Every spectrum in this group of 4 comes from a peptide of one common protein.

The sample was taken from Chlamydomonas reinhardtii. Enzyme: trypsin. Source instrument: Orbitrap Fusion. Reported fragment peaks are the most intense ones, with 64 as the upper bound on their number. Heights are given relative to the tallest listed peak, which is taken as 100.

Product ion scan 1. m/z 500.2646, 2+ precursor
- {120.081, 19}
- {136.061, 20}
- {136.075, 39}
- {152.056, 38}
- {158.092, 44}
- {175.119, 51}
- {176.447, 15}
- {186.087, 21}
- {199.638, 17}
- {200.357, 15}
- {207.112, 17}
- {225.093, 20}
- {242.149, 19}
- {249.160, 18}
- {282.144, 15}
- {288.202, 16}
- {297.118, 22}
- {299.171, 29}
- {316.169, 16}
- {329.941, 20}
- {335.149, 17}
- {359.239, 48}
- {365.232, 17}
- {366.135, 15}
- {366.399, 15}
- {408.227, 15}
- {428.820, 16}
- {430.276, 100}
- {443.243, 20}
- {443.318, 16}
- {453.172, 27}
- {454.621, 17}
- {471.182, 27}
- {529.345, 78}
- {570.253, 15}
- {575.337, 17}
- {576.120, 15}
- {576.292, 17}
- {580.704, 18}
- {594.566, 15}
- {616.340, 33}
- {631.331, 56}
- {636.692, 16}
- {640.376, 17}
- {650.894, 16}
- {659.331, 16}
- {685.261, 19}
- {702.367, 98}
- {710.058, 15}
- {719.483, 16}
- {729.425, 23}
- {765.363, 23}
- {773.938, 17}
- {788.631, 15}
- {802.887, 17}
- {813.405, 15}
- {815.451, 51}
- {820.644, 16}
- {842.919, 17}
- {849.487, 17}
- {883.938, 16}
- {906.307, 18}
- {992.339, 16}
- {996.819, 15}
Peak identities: y1+ +R = 175.119, y2+ +L = 288.202, y3+ +A = 359.239, y4+ +A = 430.276, y5+ +V = 529.345, b5+ = 471.182, b6+ +V = 570.253, y1-NH3+ = 158.092, y6-NH3+ = 640.376, b5-H2O+ = 453.172, VAA internal = 242.149
Putative IDs:
1. (pyro)-QGSSQVAALR [very high]
Likely interfering peptide: NALAFATHR (2+, m/z 500.77): b2+ = 186.087, b3+ = 299.171, y5+ = 631.331, y6+ = 702.367, y7+ = 815.451

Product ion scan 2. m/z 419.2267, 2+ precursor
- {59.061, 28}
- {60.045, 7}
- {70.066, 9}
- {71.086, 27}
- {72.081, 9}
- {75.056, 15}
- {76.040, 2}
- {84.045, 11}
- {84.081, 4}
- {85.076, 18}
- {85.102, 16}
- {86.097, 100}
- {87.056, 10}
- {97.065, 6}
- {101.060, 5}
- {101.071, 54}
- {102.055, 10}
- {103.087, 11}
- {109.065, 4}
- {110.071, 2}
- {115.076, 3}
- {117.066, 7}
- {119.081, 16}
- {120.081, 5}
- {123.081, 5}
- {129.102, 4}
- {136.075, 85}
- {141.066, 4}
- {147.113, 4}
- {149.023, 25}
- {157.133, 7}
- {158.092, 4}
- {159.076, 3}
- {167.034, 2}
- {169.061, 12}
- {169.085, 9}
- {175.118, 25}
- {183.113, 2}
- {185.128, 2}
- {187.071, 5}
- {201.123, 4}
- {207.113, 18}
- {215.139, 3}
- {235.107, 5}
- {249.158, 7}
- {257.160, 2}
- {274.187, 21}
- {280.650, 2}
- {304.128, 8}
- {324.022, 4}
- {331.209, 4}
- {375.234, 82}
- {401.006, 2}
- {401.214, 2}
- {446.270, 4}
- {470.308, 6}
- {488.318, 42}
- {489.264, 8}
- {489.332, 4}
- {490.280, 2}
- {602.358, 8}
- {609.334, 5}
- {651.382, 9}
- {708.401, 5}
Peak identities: y1+ +R = 175.118, y2+ +V = 274.187, y3+ +T = 375.234, y4+ +L = 488.318, y5+ +Y = 651.382, y6+ +G = 708.401, b2+ +EG = 187.071, y1-NH3+ = 158.092, y2-NH3+ = 257.160, y4-H2O+ = 470.308, b2-H2O+ = 169.061, a1+ = 102.055, a2+ = 159.076, TV-H2O internal = 183.113, TV internal = 201.123, LT internal = 215.139, imm V = 72.081, imm E-H2O = 84.045, imm L/I = 86.097, imm Y = 136.075
Putative IDs:
1. EGYLTVR [very high]

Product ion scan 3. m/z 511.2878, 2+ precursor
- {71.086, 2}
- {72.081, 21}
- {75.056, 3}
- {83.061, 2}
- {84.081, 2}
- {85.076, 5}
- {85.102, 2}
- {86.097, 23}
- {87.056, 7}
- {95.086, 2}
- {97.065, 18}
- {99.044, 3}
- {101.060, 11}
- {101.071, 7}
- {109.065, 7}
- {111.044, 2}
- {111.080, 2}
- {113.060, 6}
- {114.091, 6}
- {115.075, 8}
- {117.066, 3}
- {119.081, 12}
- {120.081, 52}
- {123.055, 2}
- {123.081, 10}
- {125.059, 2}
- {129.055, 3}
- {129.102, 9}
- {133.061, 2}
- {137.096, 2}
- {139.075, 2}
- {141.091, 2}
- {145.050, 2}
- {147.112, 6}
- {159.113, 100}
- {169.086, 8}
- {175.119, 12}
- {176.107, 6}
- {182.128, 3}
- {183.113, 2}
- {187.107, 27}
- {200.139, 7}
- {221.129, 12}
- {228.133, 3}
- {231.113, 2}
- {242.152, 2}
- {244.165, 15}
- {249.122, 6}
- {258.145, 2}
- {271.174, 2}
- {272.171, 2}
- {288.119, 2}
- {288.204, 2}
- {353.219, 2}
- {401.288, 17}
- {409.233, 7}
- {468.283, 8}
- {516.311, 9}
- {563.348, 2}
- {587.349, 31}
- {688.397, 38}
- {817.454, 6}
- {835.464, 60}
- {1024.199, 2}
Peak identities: y1+ +R = 175.119, y2+ +L = 288.204, y3+ +L = 401.288, y4+ +D = 516.311, y5+ +A = 587.349, y6+ +T = 688.397, y7+ +F = 835.464, b2+ +SV = 187.107, y2-NH3+ = 271.174, y7-H2O+ = 817.454, y7-H2O++ = 409.233, a2+ = 159.113, FT-CO internal = 221.129, FT-H2O internal = 231.113, FT internal = 249.122, TAD internal = 288.119, imm V = 72.081, imm L/I = 86.097, imm F = 120.081
Putative IDs:
1. SVFTADLLR [very high]

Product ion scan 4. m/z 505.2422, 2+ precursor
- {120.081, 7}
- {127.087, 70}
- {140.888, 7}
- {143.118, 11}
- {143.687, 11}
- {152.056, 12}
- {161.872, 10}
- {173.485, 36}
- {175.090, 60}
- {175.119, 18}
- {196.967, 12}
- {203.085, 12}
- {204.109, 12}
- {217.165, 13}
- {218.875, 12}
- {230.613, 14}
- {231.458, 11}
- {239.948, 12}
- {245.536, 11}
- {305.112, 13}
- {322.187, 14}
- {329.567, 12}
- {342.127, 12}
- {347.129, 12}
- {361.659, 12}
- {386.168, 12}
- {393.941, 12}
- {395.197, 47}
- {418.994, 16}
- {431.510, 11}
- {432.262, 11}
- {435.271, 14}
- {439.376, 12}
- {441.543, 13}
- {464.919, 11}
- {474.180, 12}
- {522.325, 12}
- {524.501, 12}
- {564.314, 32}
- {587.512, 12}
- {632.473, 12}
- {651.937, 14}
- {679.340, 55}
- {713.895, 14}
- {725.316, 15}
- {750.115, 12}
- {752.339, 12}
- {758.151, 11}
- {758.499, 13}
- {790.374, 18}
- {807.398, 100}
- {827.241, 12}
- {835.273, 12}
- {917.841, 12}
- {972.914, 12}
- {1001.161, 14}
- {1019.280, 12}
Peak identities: y1+ +R = 175.119, y2+ +F = 322.187, y3+ +L = 435.271, y4+ +E = 564.314, y5+ +D = 679.340, y6+ +Q = 807.398, b2+ +AM = 203.085, y6-NH3+ = 790.374, y6-H2O++ = 395.197, a2+ = 175.090, imm F = 120.081
Putative IDs:
1. AMQDELFR [very high]

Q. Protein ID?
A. NAD(P)-binding domain-containing protein (CHLRE_13g578650v5, A0A2K3D072).

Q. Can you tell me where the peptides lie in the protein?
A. SVFTADLLR (223-231), AMQDELFR (243-250), EGYLTVR (389-395), QGSSQVAALR (428-437).

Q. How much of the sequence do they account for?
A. They account for 34 of the protein's 610 residues (6%).